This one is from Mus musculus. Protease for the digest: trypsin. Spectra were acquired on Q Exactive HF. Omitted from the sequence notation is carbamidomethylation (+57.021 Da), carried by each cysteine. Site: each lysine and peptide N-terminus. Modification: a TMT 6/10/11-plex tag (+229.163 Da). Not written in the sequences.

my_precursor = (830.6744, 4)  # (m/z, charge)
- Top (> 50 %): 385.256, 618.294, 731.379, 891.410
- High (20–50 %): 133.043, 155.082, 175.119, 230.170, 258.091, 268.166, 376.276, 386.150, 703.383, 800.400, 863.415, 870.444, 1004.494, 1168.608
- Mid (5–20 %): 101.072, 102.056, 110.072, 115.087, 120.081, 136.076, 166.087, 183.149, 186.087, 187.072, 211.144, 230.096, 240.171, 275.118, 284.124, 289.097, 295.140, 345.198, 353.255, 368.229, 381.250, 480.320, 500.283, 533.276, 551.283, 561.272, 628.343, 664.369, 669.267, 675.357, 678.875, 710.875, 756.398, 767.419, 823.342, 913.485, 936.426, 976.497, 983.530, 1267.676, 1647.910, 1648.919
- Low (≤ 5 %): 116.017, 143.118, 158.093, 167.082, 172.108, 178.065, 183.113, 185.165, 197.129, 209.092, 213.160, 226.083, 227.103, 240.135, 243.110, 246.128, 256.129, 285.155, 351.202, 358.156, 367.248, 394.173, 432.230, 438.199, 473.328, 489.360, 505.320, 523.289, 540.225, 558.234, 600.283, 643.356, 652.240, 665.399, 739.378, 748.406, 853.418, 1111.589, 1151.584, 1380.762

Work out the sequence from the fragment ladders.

Neutral mass 3318.668 Da (precursor m/z 830.6744, 4+).

The y ladder begins at 19.018 (water plus a proton) and is read from the C-terminus:
y1 175.119: +156.101 = R
y3 385.256: +210.137 = a gap that fits L/I + P (order open)
y4 500.283: +115.027 = D
y5 628.343: +128.060 = Q
y6 756.398: +128.055 = Q
y7 870.444: +114.046 = N
y8 983.530: +113.086 = L/I
y9 1111.589: +128.059 = Q
y10 1168.608: +57.019 = G
y11 1267.676: +99.068 = V
y12 1380.762: +113.086 = L/I
y(n) 1647.910: +267.148 = an unresolved gap
What remains between the final y ion and the whole peptide (MH+)? 1671.77 = an unresolved gap

The b-ion series, read from the N-terminus, with a start of 1.007 (one proton):
b1 345.198: +344.191 = D with the terminal +229.16
b2 432.230: +87.032 = S
b3 561.272: +129.042 = E
b4 618.294: +57.022 = G
b5 731.379: +113.085 = L/I
b6 891.410: +160.031 = C(+57.02)
b7 1004.494: +113.084 = L/I

Across the two ladders, b 1004.494 to the complement of y 1647.910: 668.28 = an unresolved gap

Sequence with mass gaps: DSEGLCL(668.28 Da)(267.148 Da)LVGQLNQQD(210.137 Da)R. I and L are not distinguished.

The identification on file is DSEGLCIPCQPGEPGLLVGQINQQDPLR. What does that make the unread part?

668.28 = PC[+57.0215]QPGE (calculated 668.259)
267.148 = PGL (calculated 267.158)
210.137 = PL (calculated 210.137)
The peptide's calculated mass is 3318.654 Da.

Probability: 99%
Peak identities: [(175.119, "y1"), (385.256, "y3"), (500.283, "y4"), (628.343, "y5"), (756.398, "y6"), (870.444, "y7"), (983.530, "y8"), (1111.589, "y9"), (1168.608, "y10"), (1267.676, "y11"), (1380.762, "y12"), (1647.910, "y15"), (345.198, "b1"), (432.230, "b2"), (561.272, "b3"), (618.294, "b4"), (731.379, "b5"), (891.410, "b6"), (1004.494, "b7"), (158.093, "y1-NH3"), (367.248, "y3-H2O"), (368.229, "y3-NH3"), (739.378, "y6-NH3"), (853.418, "y7-NH3"), (1151.584, "y10-NH3"), (767.419, "y14-NH3^2"), (600.283, "b4-H2O"), (533.276, "a3"), (703.383, "a5"), (863.415, "a6"), (976.497, "a7"), (155.082, "int PG"), (183.149, "int IP-CO"), (185.165, "int LV-CO"), (186.087, "int GQ"), (187.072, "int EG"), (209.092, "int EP-H2O"), (211.144, "int IP"), (213.160, "int LV"), (227.103, "int EP"), (230.096, "int PC-CO"), (243.110, "int NQ"), (258.091, "int PC"), (268.166, "int PGL"), (284.124, "int PGE"), (285.155, "int VGQ"), (289.097, "int CQ"), (381.250, "int PGLL"), (386.150, "int PCQ"), (438.199, "int PGEPG"), (480.320, "int PGLLV"), (540.225, "int PCQPG"), (551.283, "int PGEPGL"), (669.267, "int PCQPGE"), (101.072, "Imm-Q"), (102.056, "Imm-E"), (133.043, "Imm-C(cam)"), (230.170, "cleaved tag"), (1648.919, "y15 isotope")]